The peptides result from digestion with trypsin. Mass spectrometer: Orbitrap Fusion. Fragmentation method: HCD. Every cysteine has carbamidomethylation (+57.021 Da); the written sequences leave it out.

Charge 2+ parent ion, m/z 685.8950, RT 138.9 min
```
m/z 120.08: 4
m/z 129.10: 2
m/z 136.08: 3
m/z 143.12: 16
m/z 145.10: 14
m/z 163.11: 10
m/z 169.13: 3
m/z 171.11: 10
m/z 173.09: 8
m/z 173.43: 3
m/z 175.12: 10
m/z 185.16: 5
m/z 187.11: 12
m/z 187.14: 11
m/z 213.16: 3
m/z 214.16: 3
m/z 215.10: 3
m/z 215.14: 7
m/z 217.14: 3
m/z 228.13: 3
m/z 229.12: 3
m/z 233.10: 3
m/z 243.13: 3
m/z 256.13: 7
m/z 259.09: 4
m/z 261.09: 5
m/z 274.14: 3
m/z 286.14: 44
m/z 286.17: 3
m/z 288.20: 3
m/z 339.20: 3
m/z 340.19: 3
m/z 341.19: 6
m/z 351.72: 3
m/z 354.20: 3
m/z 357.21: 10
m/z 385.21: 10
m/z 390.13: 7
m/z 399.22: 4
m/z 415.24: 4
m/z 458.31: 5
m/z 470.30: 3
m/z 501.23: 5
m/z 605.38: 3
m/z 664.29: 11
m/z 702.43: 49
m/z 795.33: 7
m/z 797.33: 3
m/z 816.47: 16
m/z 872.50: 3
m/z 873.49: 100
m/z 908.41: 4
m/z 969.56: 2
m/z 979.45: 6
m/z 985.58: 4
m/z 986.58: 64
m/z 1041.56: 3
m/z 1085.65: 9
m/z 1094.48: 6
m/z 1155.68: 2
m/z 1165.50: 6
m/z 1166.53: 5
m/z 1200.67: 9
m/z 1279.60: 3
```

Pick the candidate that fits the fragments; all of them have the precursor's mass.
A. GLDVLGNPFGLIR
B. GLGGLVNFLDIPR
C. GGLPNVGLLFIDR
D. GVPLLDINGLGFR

Answer: A

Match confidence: 99%
Identified fragments:
imm F: 120.08
a2: 143.12
b2: 171.11
y1: 175.12
internal VL-CO: 185.16
internal DV-CO: 187.11
internal VL: 213.16
internal DV: 215.10
internal LD: 229.12
b3: 286.14
y2: 288.20
y6++: 351.72
a4: 357.21
b4: 385.21
internal PFGL: 415.24
y4: 458.31
y5: 605.38
y6: 702.43
y7: 816.47
y8: 873.49
y9: 986.58
y10: 1085.65
y11: 1200.67